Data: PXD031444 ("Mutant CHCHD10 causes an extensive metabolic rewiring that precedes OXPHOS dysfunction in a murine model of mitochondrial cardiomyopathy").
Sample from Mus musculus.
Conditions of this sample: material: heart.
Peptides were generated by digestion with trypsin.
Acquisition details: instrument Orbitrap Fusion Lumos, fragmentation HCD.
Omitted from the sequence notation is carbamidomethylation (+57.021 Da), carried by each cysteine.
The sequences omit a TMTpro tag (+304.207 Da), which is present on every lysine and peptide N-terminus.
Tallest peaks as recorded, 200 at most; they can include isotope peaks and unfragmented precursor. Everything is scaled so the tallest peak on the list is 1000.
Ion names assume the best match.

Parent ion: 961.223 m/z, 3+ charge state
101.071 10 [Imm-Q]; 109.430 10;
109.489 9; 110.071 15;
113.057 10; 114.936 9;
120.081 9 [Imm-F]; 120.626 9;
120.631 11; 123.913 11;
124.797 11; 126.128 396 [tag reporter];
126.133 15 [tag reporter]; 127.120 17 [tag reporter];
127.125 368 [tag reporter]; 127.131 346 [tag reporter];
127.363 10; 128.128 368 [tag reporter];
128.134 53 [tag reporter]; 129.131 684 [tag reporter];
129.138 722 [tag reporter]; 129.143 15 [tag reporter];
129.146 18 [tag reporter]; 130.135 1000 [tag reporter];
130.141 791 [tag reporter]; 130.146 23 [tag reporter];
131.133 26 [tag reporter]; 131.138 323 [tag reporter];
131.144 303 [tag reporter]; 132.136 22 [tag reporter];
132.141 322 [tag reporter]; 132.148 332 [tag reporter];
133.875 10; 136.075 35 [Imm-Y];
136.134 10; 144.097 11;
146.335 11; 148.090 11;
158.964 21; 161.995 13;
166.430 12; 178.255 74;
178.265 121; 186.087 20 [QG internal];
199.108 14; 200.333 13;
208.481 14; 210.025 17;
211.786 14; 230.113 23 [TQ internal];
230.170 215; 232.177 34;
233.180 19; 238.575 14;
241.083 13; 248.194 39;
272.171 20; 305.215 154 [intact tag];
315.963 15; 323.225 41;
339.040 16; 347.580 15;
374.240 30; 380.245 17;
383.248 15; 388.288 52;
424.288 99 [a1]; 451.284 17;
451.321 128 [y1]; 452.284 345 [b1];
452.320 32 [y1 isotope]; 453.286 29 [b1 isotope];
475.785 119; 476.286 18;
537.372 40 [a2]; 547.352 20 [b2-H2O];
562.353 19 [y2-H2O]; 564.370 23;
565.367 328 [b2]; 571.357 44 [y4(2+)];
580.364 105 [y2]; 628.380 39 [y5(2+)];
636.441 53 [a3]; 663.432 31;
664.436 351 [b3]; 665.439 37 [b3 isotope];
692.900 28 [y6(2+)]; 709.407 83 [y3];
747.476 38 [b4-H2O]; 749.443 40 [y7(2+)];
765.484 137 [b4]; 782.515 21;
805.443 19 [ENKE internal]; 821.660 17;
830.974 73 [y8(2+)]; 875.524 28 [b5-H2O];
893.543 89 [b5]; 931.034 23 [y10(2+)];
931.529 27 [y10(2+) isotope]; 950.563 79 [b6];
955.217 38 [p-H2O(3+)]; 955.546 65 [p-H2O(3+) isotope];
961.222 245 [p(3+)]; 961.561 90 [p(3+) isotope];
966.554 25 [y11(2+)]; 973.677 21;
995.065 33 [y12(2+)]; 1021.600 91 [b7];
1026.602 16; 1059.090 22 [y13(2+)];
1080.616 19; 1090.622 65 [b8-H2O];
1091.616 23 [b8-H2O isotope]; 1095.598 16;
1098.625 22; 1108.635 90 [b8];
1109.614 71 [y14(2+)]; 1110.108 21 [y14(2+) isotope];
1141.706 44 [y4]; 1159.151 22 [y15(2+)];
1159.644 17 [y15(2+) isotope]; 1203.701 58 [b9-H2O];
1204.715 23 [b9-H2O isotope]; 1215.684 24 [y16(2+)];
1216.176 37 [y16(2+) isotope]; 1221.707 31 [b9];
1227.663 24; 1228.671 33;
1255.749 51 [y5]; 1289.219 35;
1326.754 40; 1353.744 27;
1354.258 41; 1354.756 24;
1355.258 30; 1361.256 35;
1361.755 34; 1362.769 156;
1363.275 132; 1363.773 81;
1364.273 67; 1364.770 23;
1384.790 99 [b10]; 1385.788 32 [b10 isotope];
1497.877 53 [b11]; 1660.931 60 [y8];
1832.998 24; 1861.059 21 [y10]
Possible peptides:
- FLVTQGASIYIENKEEK (0.99)
Elemental formula: C113[13C]21H216N24[15N]6O38
Bond coverage: 16 of 16
Protein match: 26S proteasome non-ATPase regulatory subunit 10 (Psmd10, Q9Z2X2)
Location: 190-206
Organism: Mus musculus
Residues whose order the peaks leave open: none